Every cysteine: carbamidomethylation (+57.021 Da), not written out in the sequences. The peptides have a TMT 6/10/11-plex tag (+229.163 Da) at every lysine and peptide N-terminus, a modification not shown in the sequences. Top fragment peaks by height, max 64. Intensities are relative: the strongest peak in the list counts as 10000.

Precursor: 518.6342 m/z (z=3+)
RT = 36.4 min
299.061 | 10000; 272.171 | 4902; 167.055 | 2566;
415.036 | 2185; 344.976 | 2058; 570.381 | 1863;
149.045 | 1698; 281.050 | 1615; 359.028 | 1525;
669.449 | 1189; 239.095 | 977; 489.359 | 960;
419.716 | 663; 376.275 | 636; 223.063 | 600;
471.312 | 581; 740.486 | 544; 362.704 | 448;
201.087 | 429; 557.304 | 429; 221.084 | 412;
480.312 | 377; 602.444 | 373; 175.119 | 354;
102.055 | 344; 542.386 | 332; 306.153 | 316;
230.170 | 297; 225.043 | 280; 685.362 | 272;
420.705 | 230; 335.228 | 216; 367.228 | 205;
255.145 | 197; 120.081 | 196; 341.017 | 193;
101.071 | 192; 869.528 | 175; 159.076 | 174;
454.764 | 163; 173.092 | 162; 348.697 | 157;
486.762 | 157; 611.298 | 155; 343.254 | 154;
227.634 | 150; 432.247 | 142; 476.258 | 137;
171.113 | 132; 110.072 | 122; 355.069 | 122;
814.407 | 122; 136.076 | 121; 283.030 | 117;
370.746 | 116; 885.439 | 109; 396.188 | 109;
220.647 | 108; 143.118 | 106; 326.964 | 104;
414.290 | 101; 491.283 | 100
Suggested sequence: LAGVVAEQGLDPR
Probability correct: 0.99
Lower-ranked matches: none
Modified residues: only the fixed ones
Formula: C65[13C]4H117N18[15N]O21
Theoretical neutral mass: 1552.8776 Da
Precursor mass error: +2.0 ppm
Share of listed intensity explained: 28%
Bonds covered: 10 of 12
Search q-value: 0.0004
Observed mass: 1552.881 Da
Residues the ladder does not order: G9-D11
Assigned peaks:
272.171,y(2)
570.381,b(4)
669.449,b(5)
471.312,b(3)
740.486,b(6)
557.304,y(5)
175.119,y(1)
102.055,Imm-E
542.386,a(4)
230.170,cleaved tag
685.362,y(6)
255.145,y(2)-17
101.071,Imm-Q
869.528,b(7)
343.254,b(1)
814.407,y(7)
885.439,y(8)
414.290,b(2)

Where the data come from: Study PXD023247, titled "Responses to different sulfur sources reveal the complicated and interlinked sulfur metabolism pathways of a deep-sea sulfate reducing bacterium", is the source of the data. Species sampled: Oceanidesulfovibrio marinus. Experimental condition: run type: fraction series; strain: CS1; material: cells. Digestion protease: trypsin. Instrument: Q Exactive Plus; fragmentation: HCD.